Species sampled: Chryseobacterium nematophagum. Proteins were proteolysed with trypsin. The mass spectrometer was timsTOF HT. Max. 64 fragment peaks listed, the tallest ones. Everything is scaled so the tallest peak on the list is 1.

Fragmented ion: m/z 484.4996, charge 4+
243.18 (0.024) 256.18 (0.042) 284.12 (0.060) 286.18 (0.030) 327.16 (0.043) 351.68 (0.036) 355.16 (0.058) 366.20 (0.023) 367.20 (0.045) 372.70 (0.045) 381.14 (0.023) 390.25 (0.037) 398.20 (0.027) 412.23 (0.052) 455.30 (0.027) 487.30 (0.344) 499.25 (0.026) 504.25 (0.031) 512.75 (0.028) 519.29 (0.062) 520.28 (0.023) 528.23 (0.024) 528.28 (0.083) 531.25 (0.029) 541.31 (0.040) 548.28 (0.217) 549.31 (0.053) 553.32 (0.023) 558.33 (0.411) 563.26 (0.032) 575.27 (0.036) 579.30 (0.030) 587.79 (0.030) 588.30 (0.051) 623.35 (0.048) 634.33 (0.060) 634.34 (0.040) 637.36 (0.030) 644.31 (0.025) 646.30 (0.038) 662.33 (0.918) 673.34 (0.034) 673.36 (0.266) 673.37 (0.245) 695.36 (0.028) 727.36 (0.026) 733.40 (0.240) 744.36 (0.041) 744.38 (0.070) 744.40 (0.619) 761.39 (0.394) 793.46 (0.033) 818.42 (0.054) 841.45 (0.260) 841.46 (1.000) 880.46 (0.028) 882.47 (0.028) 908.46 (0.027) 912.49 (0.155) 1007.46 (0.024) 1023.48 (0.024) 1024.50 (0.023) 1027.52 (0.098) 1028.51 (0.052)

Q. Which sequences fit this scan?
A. VRYENVFN[Deamidated]APADAPSKR
How sure: 99%

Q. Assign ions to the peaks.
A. 841.46: y8 | 662.33: b5 | 744.40: y7 | 558.33: y5 | 761.39: b6 | 487.30: y4 | 673.36: y6 | 733.40: a6 | 548.28: b4 | 912.49: y9 | 1027.52: y10 | 284.12: int(N[Deamidated]AP) | 634.33: a5 | 355.16: int(N[Deamidated]APA) | 412.23: y8-H2O(2+) | 372.70: y7(2+) | 256.18: b2 | 744.36: b6-NH3 | 541.31: y5-NH3 | 390.25: y3 | 587.79: y11(2+) | 531.25: b4-NH3 | 880.46: a7 | 908.46: b7 | 644.31: b5-H2O | 1023.48: b8 | 520.28: a4